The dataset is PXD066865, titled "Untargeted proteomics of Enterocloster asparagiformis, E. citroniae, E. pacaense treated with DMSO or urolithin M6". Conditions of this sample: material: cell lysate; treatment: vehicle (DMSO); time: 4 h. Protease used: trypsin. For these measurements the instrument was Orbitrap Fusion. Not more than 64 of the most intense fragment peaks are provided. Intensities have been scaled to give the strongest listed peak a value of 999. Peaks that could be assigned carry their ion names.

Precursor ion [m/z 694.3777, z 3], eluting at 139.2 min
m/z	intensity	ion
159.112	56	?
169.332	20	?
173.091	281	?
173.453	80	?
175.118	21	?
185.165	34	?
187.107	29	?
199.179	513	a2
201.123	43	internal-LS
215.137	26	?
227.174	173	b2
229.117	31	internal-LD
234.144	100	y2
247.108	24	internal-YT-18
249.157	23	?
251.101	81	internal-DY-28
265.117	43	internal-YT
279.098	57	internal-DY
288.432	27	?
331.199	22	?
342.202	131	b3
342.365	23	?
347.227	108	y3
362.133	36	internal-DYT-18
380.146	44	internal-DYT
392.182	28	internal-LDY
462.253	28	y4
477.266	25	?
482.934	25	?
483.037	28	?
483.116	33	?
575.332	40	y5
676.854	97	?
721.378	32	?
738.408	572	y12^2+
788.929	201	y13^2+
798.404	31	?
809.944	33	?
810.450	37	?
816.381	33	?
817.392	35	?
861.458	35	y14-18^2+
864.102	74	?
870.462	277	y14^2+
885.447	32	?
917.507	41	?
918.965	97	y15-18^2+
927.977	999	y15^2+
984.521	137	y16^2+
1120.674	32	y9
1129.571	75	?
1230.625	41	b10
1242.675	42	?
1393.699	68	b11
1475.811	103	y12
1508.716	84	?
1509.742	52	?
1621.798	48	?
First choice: LLDYTPEEIRYLLDLSK (0.99)
PTMs: none
Monoisotopic mass: 2080.1092 Da
Matched intensity: 73%
Cleavages seen: 12 of 16
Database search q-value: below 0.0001
Precursor neutral mass: 2080.111 Da
Residues the ladder does not order: P6-E8, I9-R10, S16-K17